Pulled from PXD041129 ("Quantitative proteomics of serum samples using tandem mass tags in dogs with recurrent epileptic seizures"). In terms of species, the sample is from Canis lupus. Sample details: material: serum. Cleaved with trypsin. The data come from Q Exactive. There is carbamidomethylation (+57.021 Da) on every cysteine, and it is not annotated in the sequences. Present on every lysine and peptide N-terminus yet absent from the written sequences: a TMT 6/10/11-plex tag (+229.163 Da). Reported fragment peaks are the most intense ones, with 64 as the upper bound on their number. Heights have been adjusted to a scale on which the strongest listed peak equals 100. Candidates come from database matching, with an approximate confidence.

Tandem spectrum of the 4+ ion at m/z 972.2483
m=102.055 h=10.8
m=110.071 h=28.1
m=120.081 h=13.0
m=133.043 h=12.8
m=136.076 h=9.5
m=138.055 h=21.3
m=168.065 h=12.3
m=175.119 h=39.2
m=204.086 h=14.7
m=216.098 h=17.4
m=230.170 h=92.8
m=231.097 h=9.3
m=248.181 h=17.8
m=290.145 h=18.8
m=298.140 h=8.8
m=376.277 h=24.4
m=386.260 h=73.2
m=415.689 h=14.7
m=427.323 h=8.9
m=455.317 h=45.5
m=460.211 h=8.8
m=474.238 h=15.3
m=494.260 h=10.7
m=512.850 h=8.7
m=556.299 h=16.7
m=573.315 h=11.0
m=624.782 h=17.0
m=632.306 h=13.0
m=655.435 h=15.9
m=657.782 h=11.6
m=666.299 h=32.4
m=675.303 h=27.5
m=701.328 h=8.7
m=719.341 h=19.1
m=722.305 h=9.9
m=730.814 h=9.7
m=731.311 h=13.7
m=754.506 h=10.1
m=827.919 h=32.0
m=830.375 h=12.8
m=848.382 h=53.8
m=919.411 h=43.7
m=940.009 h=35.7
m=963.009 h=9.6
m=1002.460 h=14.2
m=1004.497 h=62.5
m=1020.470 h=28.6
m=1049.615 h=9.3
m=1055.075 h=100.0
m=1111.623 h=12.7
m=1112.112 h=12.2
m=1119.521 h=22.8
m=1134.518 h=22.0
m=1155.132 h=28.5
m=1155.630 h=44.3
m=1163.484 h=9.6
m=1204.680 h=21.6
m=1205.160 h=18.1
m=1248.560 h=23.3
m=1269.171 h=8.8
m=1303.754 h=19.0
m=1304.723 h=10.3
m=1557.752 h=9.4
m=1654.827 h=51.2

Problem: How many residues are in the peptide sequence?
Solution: Residue count: 31.

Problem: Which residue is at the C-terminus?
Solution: Arginine, R.

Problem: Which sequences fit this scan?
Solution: EDTGSEATNNTEVSLPKPPVIEN(deam)GYVEHMIR (0.99)

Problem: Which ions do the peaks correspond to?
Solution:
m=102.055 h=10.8 [immonium E]
m=110.071 h=28.1 [immonium H]
m=120.081 h=13.0 [none]
m=133.043 h=12.8 [none]
m=136.076 h=9.5 [immonium Y]
m=138.055 h=21.3 [none]
m=168.065 h=12.3 [none]
m=175.119 h=39.2 [y1+]
m=204.086 h=14.7 [none]
m=216.098 h=17.4 [internal-TN]
m=230.170 h=92.8 [tag ion]
m=231.097 h=9.3 [internal-TE]
m=248.181 h=17.8 [none]
m=290.145 h=18.8 [none]
m=298.140 h=8.8 [none]
m=376.277 h=24.4 [none]
m=386.260 h=73.2 [none]
m=415.689 h=14.7 [none]
m=427.323 h=8.9 [internal-PK-CO]
m=455.317 h=45.5 [internal-PK]
m=460.211 h=8.8 [none]
m=474.238 h=15.3 [b2+]
m=494.260 h=10.7 [none]
m=512.850 h=8.7 [none]
m=556.299 h=16.7 [y4+]
m=573.315 h=11.0 [none]
m=624.782 h=17.0 [y10++]
m=632.306 h=13.0 [b4+]
m=655.435 h=15.9 [internal-SLPK]
m=657.782 h=11.6 [none]
m=666.299 h=32.4 [none]
m=675.303 h=27.5 [none]
m=701.328 h=8.7 [b5-H2O+]
m=719.341 h=19.1 [b5+]
m=722.305 h=9.9 [none]
m=730.814 h=9.7 [none]
m=731.311 h=13.7 [none]
m=754.506 h=10.1 [none]
m=827.919 h=32.0 [y14++]
m=830.375 h=12.8 [b6-H2O+]
m=848.382 h=53.8 [b6+]
m=919.411 h=43.7 [b7+]
m=940.009 h=35.7 [none]
m=963.009 h=9.6 [none]
m=1002.460 h=14.2 [b8-H2O+]
m=1004.497 h=62.5 [y8+]
m=1020.470 h=28.6 [b8+]
m=1049.615 h=9.3 [none]
m=1055.075 h=100.0 [y16++]
m=1111.623 h=12.7 [y17++]
m=1112.112 h=12.2 [none]
m=1119.521 h=22.8 [y9+]
m=1134.518 h=22.0 [b9+]
m=1155.132 h=28.5 [y18++]
m=1155.630 h=44.3 [y18++ M+1]
m=1163.484 h=9.6 [none]
m=1204.680 h=21.6 [y19++]
m=1205.160 h=18.1 [none]
m=1248.560 h=23.3 [b10+]
m=1269.171 h=8.8 [y20++]
m=1303.754 h=19.0 [none]
m=1304.723 h=10.3 [none]
m=1557.752 h=9.4 [y13+]
m=1654.827 h=51.2 [y14+]

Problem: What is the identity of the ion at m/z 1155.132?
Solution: Ion: y18++. m/z: 1155.132. Corresponds to the last 18 residues (SLPKPPVIENGYVEHMIR), charge 2+.

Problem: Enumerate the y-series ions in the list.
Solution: y1, y4, y8, y9, y10, y13, y14, y16, y17, y18, y19 and y20.

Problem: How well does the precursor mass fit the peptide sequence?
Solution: Since the calculated m/z is 972.2450, the error works out to +3.4 ppm.

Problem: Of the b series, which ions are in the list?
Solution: b2, b4, b5, b6, b7, b8, b9 and b10.